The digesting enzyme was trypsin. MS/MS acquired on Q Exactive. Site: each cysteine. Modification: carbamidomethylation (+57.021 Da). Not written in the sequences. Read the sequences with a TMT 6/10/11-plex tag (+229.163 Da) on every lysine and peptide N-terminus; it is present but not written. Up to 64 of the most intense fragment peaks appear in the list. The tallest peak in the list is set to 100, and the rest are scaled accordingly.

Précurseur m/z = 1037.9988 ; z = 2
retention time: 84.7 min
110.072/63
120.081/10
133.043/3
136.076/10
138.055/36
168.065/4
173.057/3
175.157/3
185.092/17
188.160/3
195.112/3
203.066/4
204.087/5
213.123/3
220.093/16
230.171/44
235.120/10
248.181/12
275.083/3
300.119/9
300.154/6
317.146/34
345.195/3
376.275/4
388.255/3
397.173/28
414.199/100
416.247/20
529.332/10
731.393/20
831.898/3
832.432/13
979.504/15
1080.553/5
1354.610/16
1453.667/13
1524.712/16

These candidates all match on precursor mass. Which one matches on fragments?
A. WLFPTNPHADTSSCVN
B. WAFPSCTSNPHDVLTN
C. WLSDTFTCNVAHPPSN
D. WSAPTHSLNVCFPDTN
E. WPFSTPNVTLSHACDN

C. b and y ions that find a matching peak: 2 for A, 2 for B, 11 for C, 1 for D and 1 for E.

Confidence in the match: near certain, 99%
Marked peaks: 110.07 H immonium, 120.08 F immonium, 133.04 C(cam) immonium, 185.09 int PS, 195.11 int PP, 203.07 y2-NH3, 220.09 y2, 230.17 tag ion, 235.12 int HP, 300.12 y3-NH3, 317.15 y3, 388.26 a1, 397.17 y4-NH3, 414.20 y4, 416.25 b1, 529.33 b2, 731.39 b4, 832.43 b5, 979.50 b6, 1080.55 b7, 1354.61 b9, 1524.71 b11